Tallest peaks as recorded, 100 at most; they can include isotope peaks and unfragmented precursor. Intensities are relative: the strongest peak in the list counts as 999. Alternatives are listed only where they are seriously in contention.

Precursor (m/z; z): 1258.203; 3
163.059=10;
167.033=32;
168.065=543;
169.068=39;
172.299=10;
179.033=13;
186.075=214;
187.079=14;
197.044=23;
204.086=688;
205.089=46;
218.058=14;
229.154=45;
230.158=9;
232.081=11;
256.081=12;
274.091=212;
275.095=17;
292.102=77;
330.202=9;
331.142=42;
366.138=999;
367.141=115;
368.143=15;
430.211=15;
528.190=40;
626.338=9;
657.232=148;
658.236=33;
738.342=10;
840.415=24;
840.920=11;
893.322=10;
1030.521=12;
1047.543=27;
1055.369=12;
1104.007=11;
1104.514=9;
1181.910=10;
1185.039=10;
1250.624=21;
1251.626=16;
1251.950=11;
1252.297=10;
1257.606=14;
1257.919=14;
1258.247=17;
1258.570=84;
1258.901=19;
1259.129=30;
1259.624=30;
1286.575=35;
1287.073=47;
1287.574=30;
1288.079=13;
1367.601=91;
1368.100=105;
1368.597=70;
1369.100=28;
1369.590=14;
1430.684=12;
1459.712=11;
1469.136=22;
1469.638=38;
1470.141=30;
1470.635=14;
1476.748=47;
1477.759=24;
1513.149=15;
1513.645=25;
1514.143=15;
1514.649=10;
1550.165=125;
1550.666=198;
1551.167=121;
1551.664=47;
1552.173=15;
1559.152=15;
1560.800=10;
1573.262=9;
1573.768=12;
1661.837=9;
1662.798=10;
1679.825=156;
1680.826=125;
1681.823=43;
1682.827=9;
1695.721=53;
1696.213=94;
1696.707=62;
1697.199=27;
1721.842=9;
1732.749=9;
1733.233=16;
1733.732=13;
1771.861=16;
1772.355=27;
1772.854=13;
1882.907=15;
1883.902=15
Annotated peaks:
738.342 y6
1047.543 y9
218.058 b2
331.142 b3
430.211 b4
1030.521 y9-NH3
168.065 HexNAc-2H2O
186.075 HexNAc-H2O
204.086 HexNAc
366.138 HexHexNAc
528.190 Hex2HexNAc
840.415 Y1 2+
1104.007 Y4 2+
1476.748 Y0
1679.825 Y1
1882.907 Y2
169.068 HexNAc-2H2O isotope
187.079 HexNAc-H2O isotope
205.089 HexNAc isotope
367.141 HexHexNAc isotope
368.143 HexHexNAc 2nd isotope
840.920 Y1 2+ isotope
1104.514 Y4 2+ isotope
1477.759 Y0 isotope
1680.826 Y1 isotope
1681.823 Y1 2nd isotope
1682.827 Y1 3rd isotope
1883.902 Y2 isotope
Peptide candidates:
* C(cam)GLVPVLAENYNK with an N-glycan of about 2296 Da, composition not settled (confidence 90%)
Observed mass: 3771.587 Da

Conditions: The proteins had been digested by trypsin. Fragmented using HCD.